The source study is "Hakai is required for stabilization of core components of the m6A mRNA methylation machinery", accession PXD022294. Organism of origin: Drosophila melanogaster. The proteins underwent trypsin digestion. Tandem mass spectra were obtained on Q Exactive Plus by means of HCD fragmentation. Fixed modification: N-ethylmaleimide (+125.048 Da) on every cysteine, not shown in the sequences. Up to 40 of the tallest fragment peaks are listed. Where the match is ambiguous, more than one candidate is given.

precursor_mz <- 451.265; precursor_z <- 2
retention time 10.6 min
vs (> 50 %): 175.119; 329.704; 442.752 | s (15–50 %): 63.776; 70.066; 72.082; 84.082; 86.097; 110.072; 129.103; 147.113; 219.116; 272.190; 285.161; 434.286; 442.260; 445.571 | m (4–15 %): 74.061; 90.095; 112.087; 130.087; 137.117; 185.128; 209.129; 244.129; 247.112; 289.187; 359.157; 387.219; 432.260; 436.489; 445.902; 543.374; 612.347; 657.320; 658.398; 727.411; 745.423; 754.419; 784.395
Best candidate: KDDVLRR (fairly high, 95%)
Modified residues: none; Elemental formula: C37H68N14O12; Monoisotopic mass: 900.5141 Da; Share of listed intensity explained: 54%; Cleavages seen: 4 of 6; Species: Drosophila melanogaster
Labelled peaks: 72.08 -> V immonium, 84.08 -> K-NH3 immonium, 86.10 -> L/I immonium, 112.09 -> R-NH3 immonium, 175.12 -> y1, 244.13 -> b2, 272.19 -> y4^2+, 329.70 -> y5^2+, 359.16 -> b3, 387.22 -> y6^2+, 442.26 -> precursor-H2O^2+, 442.75 -> precursor-NH3^2+, 543.37 -> y4, 658.40 -> y5, 727.41 -> b6